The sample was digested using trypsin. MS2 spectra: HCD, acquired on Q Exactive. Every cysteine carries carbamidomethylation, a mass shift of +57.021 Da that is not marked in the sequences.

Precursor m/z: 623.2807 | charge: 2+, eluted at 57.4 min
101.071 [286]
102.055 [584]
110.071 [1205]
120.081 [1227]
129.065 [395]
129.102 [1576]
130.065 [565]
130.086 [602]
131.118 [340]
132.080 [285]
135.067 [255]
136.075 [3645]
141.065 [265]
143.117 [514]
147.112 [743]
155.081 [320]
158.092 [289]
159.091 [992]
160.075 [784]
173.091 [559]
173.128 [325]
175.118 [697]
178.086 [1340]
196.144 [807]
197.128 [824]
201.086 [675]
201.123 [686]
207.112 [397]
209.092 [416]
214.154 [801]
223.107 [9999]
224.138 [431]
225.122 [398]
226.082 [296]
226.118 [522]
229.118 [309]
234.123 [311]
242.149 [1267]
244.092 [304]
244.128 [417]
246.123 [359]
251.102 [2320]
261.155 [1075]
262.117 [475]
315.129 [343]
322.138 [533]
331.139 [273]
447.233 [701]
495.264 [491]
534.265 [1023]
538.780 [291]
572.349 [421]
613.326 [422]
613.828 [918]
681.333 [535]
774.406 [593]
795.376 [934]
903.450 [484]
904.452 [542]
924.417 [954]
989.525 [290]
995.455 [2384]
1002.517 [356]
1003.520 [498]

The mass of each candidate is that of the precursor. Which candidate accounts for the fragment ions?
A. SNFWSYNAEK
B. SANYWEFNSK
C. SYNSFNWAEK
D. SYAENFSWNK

D fits best. Ion types: b and y; matched: 1 for A, 2 for B, 3 for C and 10 for D.

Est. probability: 0.99
Peak identities: 223.107: a2; 136.075: immonium Y; 995.455: y8; 251.102: b2; 129.102: y1-H2O; 120.081: immonium F; 261.155: y2; 534.265: y4; 159.091: immonium W; 924.417: y7; 795.376: y6; 147.112: y1; 447.233: y3; 201.086: int(AE); 130.086: y1-NH3; 102.055: immonium E; 173.091: int(AE-CO); 681.333: y5; 322.138: b3; 262.117: int(NF); 244.128: y2-NH3; 315.129: int(AEN); 234.123: int(NF-CO); 244.092: int(EN); 226.082: int(EN-H2O)